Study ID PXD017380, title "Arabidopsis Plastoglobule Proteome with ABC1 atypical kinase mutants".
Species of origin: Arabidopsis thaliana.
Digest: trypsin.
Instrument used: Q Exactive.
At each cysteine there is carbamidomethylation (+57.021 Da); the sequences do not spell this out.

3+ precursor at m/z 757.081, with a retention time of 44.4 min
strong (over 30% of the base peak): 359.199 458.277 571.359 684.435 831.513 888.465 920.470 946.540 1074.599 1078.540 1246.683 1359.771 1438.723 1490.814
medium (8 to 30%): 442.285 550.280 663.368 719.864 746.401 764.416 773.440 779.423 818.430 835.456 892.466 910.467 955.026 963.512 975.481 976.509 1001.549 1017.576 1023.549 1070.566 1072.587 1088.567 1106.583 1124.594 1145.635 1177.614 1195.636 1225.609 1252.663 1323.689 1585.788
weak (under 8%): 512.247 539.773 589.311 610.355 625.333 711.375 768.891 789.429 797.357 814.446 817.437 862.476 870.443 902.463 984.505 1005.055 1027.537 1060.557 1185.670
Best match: FNVPLAHMITAGADFIIVPSR
How sure: 0.99
Mods: none | Chemical formula: C105H165N27O27S | Bonds covered: 13 of 20
Fragment assignments:
458.28: y4+
571.36: y5+
831.51: y7+
946.54: y8+
1017.58: y9+
1074.60: y10+
1145.64: y11+
1246.68: y12+
1359.77: y13+
1490.81: y14+
814.45: y15++
955.03: y18++
779.42: b7+
910.47: b8+
1023.55: b9+
1124.59: b10+
1195.64: b11+
1252.66: b12+
1323.69: b13+
1438.72: b14+
719.86: b14++
1585.79: b15+
625.33: b6-NH3+
1106.58: b10-H2O+
1177.61: b11-H2O+
589.31: b11-H2O++
550.28: internal PLAHM
663.37: internal PLAHMI